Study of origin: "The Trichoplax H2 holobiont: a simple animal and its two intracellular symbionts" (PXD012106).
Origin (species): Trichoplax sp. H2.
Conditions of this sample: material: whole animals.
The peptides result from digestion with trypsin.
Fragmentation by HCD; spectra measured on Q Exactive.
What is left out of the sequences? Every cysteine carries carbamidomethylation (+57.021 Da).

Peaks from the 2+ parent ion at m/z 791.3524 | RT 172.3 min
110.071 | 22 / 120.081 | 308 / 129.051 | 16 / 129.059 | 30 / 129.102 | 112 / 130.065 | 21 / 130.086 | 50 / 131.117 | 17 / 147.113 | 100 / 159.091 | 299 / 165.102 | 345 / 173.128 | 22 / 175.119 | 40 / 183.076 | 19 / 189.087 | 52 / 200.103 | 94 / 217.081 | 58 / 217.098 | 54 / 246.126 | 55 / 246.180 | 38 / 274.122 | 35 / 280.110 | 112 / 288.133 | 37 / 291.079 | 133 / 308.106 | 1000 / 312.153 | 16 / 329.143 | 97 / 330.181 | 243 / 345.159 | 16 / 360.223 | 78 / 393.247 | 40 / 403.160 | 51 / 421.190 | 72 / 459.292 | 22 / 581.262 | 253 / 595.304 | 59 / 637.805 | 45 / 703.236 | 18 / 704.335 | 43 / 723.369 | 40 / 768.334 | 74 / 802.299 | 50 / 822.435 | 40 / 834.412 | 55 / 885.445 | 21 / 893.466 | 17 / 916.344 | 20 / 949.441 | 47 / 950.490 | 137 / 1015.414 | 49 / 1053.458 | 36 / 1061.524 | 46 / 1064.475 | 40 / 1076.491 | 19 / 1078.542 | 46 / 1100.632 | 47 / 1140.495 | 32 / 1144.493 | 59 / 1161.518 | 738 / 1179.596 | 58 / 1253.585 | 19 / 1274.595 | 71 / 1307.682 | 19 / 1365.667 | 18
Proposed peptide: FCIPDDCTNVNVK (confidence 99%)
Chemical formula: C66H104N18O23S2
Theoretical neutral mass: 1580.6963 Da
Precursor mass error: -3.8 ppm
Cleavages seen: 9 of 12
Protein match: Uncharacterized protein (TRIADDRAFT_62081, B3SCS6)
Precursor neutral mass: 1580.690 Da
Labelled peaks:
- 120.081: imm. F
- 129.102: y1-H2O
- 130.086: y1-NH3
- 147.113: y1
- 246.126: CI-CO internal
- 246.180: y2
- 274.122: CI internal
- 280.110: a2
- 308.106: b2
- 360.223: y3
- 421.190: b3
- 459.292: y4
- 581.262: y10++
- 637.805: y11++
- 703.236: PDDCTN internal
- 834.412: y7
- 949.441: y8
- 1064.475: y9
- 1144.493: y10-NH3
- 1161.518: y10
- 1274.595: y11
Probably mixed in: SEWTQGAVQSDFVK, 2+, precursor 791.38. Ions: b2 217.081, y3 393.247, b3 403.160, y5 595.304, y6 723.369, y7 822.435, y8 893.466, y9 950.490, y11 1179.596